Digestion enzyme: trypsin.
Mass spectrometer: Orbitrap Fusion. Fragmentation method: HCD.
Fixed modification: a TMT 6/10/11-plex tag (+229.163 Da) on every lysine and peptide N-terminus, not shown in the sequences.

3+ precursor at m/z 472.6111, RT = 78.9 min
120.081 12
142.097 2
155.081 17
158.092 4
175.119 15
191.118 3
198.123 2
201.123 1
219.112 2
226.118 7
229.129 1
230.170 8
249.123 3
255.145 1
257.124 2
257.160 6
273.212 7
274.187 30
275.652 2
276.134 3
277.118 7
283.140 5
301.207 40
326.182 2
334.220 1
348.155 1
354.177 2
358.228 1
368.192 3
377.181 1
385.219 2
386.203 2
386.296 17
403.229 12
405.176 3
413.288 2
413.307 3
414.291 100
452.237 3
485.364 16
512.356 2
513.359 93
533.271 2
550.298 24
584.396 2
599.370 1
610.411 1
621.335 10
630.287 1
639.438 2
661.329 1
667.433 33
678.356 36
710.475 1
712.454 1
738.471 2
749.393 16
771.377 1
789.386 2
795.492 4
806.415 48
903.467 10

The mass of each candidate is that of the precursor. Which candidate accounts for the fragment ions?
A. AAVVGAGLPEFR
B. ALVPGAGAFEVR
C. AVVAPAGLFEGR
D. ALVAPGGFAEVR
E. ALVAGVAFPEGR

ALVPGAGAFEVR, option B. Matched b and y fragment ions: 3 for A, 18 for B, 8 for C, 14 for D and 7 for E.

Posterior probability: 0.99
Peak annotations: 120.081 = immonium F; 155.081 = PG internal; 158.092 = y1-NH3; 175.119 = y1; 191.118 = AF-CO internal; 219.112 = AF internal; 226.118 = PGA internal; 230.170 = intact tag; 249.123 = FE-CO internal; 257.124 = GAGA internal; 257.160 = y2-NH3; 273.212 = a1; 274.187 = y2; 275.652 = y4++; 276.134 = GAF internal; 277.118 = FE internal; 283.140 = PGAG internal; 301.207 = b1; 348.155 = AFE internal; 354.177 = PGAGA internal; 385.219 = y3-H2O; 386.203 = y3-NH3; 386.296 = a2; 403.229 = y3; 405.176 = GAFE internal; 414.291 = b2; 452.237 = y9++; 485.364 = a3; 513.359 = b3; 533.271 = y4-NH3; 550.298 = y4; 610.411 = b4; 621.335 = y5; 639.438 = a5; 661.329 = y6-NH3; 667.433 = b5; 678.356 = y6; 710.475 = a6; 738.471 = b6; 749.393 = y7; 789.386 = y8-NH3; 795.492 = b7; 806.415 = y8; 903.467 = y9